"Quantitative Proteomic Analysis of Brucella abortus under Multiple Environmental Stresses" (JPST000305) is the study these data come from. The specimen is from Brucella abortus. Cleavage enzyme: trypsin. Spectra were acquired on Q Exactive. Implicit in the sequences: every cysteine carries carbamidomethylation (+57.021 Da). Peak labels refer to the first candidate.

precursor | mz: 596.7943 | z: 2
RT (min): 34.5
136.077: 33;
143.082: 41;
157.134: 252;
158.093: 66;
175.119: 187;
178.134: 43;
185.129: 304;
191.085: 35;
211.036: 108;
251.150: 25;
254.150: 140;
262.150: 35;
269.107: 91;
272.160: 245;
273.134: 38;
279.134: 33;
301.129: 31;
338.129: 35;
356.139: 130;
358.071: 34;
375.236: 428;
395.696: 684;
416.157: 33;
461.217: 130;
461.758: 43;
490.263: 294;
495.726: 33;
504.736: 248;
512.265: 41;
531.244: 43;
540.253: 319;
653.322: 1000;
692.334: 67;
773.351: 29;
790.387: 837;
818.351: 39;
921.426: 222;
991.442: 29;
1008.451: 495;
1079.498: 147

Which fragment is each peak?
imm Y 136.08
a(2) 157.13
y(1)-NH3 158.09
y(1) 175.12
b(2) 185.13
b(3)-H2O 254.15
y(2) 262.15
MH internal 269.11
b(3) 272.16
HY-CO internal 273.13
HY internal 301.13
SMH-H2O internal 338.13
SMH internal 356.14
y(3) 375.24
y(6)²⁺ 395.70
HYD internal 416.16
y(7)²⁺ 461.22
y(4) 490.26
y(8)-H2O²⁺ 495.73
y(8)²⁺ 504.74
y(9)-H2O²⁺ 531.24
y(5) 653.32
y(6) 790.39
b(7) 818.35
y(7) 921.43
y(8) 1008.45
y(9) 1079.50

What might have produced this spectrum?
LASMHYDLSR (confidence 99%)

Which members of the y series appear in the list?
y1, y2, y3, y4, y5, y6, y7, y8 and y9.

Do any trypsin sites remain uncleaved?
Missed cleavages: none.